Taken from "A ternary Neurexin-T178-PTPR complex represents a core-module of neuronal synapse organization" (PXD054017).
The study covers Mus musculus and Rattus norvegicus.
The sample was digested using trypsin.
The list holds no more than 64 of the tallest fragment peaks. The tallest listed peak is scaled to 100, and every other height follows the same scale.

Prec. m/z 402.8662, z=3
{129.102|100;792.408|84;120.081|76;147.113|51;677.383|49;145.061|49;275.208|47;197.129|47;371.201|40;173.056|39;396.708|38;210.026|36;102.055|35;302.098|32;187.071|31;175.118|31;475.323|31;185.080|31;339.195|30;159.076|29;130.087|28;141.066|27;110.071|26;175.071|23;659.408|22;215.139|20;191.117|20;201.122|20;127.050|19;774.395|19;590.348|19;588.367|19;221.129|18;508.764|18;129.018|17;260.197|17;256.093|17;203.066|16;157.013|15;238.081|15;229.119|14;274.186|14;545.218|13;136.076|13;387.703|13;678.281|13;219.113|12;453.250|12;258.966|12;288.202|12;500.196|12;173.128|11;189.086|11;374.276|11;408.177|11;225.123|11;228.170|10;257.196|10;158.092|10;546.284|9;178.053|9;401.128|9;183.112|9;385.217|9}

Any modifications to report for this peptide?
Yes, list deamidation on N1.

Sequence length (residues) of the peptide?
It has 11 residues.

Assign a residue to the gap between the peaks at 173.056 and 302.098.
The observed gap, 129.042, agrees with the residue mass of glutamate (E), 129.043.

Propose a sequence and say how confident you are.
* N(deam)GEIDSDTVKK, secure

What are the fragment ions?
y_1 at 147.113; y_2 at 275.208; y_3 at 374.276; y_4 at 475.323; y_5 at 590.348; y_6 at 677.383; y_6(2+) at 339.195; y_7 at 792.408; y_7(2+) at 396.708; y_8(2+) at 453.250; y_10(2+) at 546.284; b_2 at 173.056; b_3 at 302.098; y_1-H2O at 129.102; y_1-NH3 at 130.087; y_2-H2O at 257.196; y_7-H2O at 774.395; y_7-H2O(2+) at 387.703; y_9-H2O(2+) at 508.764; a_2 at 145.061; immonium E at 102.055

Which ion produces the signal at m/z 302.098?
m/z 302.098 is labelled b_3, which refers to the first 3 residues (NGE), charge 1+.